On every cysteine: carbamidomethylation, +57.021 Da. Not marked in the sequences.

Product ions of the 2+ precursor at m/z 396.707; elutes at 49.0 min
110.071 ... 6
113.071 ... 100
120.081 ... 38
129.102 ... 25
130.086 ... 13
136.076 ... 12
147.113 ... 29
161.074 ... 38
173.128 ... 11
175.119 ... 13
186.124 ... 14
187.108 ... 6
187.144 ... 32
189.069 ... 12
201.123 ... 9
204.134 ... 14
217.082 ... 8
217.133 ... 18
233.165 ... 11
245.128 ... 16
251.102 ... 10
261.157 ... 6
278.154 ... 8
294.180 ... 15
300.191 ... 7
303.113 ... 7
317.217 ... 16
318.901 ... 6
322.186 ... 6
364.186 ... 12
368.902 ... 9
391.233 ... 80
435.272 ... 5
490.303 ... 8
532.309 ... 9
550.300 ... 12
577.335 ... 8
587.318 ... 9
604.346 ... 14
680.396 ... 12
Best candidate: GMNVPFK
ID confidence: 99%
Mods: none | Molecular formula: C36H57N9O9S | Calculated mass: 791.4000 Da | Matched intensity: 42% | Cleavages seen: 5 of 6 | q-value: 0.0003 | Protein's organism: Homo sapiens | Observed mass: 791.399 Da | Order not shown by the fragments: G1-M2
Matched peaks:
391.233,y3
161.074,a2
120.081,F immonium
147.113,y1
129.102,y1-H2O
294.180,y2
604.346,y5
130.086,y1-NH3
189.069,b2
587.318,y5-NH3
490.303,y4
303.113,b3

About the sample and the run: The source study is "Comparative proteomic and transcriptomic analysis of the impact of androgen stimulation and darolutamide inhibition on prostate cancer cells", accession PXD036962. Taxonomy: Homo sapiens. Recorded for this sample: strain: VCaP; material: prostate cancer cell line. Enzymatic digestion was performed using trypsin. Peptides were fragmented with HCD and the spectra were recorded on Q Exactive Plus.